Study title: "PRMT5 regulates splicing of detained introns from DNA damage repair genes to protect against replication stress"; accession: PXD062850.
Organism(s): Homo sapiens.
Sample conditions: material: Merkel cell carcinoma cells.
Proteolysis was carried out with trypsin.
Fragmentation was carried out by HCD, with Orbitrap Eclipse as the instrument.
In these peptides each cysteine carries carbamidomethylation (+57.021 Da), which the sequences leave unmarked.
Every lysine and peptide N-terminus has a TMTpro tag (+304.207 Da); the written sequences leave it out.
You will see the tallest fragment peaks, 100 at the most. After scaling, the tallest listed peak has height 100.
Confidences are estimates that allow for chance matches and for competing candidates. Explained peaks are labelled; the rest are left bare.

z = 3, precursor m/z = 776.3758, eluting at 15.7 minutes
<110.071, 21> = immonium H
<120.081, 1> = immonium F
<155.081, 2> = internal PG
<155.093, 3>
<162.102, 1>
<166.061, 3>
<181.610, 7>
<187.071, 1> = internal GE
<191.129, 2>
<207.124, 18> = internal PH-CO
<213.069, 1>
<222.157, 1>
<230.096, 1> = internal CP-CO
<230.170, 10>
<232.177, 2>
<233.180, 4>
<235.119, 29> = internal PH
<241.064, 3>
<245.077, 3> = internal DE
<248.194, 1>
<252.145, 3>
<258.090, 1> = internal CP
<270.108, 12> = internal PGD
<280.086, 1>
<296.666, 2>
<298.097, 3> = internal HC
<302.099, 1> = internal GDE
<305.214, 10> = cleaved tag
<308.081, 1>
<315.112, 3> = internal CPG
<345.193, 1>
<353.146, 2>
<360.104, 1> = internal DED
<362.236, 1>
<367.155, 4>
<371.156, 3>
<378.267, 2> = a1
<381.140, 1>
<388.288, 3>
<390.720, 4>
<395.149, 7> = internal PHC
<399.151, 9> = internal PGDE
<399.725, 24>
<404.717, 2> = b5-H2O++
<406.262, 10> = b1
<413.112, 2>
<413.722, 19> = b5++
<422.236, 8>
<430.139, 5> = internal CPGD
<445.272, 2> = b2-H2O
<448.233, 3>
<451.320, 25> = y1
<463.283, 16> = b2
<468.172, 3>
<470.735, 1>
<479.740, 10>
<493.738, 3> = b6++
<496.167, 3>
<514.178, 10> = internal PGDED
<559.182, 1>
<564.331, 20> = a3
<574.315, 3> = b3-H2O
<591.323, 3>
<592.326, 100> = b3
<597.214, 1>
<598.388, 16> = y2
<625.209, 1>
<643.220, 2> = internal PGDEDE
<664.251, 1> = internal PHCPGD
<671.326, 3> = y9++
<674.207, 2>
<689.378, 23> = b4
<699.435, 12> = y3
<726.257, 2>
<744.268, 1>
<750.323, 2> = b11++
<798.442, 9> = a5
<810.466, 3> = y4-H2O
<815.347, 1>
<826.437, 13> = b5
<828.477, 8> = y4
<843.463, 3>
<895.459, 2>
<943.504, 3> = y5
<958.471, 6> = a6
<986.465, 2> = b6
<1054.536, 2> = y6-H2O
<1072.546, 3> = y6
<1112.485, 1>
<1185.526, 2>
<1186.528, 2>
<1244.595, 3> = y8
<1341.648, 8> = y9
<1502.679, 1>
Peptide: TGEPHCPGDEDETFK
Posterior probability: 0.99
Other contenders: none close
Mods: only the fixed ones
Theoretical neutral mass: 2326.1033 Da
Bond coverage: 13 of 14
From protein: Carboxypeptidase D (CPD, O75976)
Residues: 304-318